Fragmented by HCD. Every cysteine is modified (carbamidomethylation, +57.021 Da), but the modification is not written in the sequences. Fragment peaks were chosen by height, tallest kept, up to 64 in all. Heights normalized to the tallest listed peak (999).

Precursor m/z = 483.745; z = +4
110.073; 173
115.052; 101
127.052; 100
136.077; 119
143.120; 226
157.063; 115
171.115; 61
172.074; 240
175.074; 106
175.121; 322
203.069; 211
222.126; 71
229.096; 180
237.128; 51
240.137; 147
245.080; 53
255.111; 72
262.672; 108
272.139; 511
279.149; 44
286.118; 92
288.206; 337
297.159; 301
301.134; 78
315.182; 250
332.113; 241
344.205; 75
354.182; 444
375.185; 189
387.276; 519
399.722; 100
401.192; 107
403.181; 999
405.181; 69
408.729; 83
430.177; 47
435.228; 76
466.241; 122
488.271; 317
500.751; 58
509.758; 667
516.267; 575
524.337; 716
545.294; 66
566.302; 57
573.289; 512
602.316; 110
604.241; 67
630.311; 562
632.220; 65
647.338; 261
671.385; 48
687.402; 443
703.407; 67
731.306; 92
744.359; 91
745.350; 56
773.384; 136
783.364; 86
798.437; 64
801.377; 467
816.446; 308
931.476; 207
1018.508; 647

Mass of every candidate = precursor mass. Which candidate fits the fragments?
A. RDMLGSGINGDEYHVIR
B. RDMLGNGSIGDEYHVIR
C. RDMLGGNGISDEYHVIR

Candidate C: RDMLGGNGISDEYHVIR. Matched b and y ions per candidate: 15 for A, 16 for B and 22 for C.

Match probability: 99%
Labelled peaks: y1 = 175.121 | y2 = 288.206 | y3 = 387.276 | y4 = 524.337 | y4++ = 262.672 | y5 = 687.402 | y5++ = 344.205 | y6 = 816.446 | y6++ = 408.729 | y7 = 931.476 | y7++ = 466.241 | y8 = 1018.508 | y8++ = 509.758 | y9++ = 566.302 | b2 = 272.139 | b3 = 403.181 | b4 = 516.267 | b5 = 573.289 | b6 = 630.311 | b7 = 744.359 | b8 = 801.377 | b8++ = 401.192 | y6-H2O = 798.437 | y6-H2O++ = 399.722 | y8-H2O++ = 500.751 | b2-NH3 = 255.111 | b8-H2O = 783.364 | a3 = 375.185 | a4 = 488.271 | a5 = 545.294 | a6 = 602.316 | a8 = 773.384 | internal-GG = 115.052 | internal-LG-CO = 143.120 | internal-LG = 171.115 | internal-GN = 172.074 | internal-SD-CO = 175.074 | internal-SD = 203.069 | internal-GGN = 229.096 | internal-DE = 245.080 | internal-GGNG = 286.118 | internal-YH = 301.134 | internal-SDE = 332.113 | internal-EYH = 430.177 | immonium H = 110.073 | immonium Y = 136.077